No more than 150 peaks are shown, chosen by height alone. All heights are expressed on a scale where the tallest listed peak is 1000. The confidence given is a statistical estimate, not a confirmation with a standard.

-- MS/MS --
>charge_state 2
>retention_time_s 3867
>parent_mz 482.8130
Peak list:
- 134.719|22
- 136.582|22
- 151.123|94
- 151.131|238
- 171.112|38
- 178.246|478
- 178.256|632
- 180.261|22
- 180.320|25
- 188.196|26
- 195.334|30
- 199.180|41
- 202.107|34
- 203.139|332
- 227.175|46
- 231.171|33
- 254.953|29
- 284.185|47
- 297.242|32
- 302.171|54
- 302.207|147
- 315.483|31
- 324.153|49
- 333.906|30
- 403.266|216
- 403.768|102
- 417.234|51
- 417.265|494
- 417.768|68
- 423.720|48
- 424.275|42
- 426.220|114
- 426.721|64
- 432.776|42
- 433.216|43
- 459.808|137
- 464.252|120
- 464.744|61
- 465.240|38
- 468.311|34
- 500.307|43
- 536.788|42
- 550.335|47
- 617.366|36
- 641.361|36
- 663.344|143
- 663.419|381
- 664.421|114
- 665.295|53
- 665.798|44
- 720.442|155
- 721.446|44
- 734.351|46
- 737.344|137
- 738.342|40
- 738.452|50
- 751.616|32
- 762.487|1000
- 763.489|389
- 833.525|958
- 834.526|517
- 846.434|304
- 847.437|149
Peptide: LLSHVIVAL (99%)
Modifications: none | Monoisotopic mass: 963.6117 Da | Matched intensity: 54% | Backbone bonds with an ion: 5 of 8 | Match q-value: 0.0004 | Protein match: Serine/threonine-protein kinase ATR (ATR, Q13535) | Location: 1211-1219 | Taxon: Homo sapiens | Neutral mass: 963.611 Da | Order taken from the database: S3-V5
Matched peaks: 762.49: b7, 833.53: b8, 834.53: b8 13C, 417.27: b8++, 763.49: b7 13C, 663.42: b6, 203.14: y2, 720.44: y7-H2O, 302.21: y3, 664.42: b6 13C, 417.77: b8++ 13C, 738.45: y7, 550.34: b5, 227.18: b2, 721.45: y7-H2O 13C, 199.18: a2, 171.11: int VA

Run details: The sample was obtained from Homo sapiens. No protease step here; the peptides were measured undigested. Method used for fragmentation: CID.